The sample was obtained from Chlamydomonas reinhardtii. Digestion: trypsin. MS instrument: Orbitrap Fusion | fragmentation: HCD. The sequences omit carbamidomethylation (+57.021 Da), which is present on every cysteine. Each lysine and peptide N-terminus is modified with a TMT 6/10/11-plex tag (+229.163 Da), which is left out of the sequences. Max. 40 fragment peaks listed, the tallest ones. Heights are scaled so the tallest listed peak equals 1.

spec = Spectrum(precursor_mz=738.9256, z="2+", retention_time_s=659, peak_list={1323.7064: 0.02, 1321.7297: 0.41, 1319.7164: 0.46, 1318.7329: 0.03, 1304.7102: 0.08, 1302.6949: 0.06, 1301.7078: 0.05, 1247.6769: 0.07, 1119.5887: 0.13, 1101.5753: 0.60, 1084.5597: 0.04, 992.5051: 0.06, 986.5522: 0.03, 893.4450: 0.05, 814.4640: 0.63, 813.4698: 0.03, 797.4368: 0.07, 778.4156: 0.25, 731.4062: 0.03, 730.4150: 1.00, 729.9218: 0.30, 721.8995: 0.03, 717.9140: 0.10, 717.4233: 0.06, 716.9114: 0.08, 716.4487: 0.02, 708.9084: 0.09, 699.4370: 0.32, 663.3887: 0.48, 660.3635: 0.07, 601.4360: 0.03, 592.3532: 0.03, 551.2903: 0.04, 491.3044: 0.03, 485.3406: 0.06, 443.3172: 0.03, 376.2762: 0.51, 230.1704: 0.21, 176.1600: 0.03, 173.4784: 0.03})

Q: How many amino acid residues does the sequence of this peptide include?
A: A total of 9 residues.

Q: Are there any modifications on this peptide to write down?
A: No, there is none to report.

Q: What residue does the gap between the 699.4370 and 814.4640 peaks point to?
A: Delta = 115.0270; match: aspartate (D) (residue mass 115.0269).

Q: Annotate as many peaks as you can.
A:
- whole tag, 230.1704
- y1, 376.2762
- b2, 485.3406
- y2, 491.3044
- b8^2, 551.2903
- y3, 592.3532
- y4, 663.3887
- b4, 699.4370
- precursor-18^2, 729.9218
- precursor-17^2, 730.4150
- y5, 778.4156
- b5-17, 797.4368
- b5, 814.4640
- y6, 893.4450
- b7, 986.5522
- y7, 992.5051
- b8, 1101.5753

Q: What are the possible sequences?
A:
#1 VRVDDATDK [99%]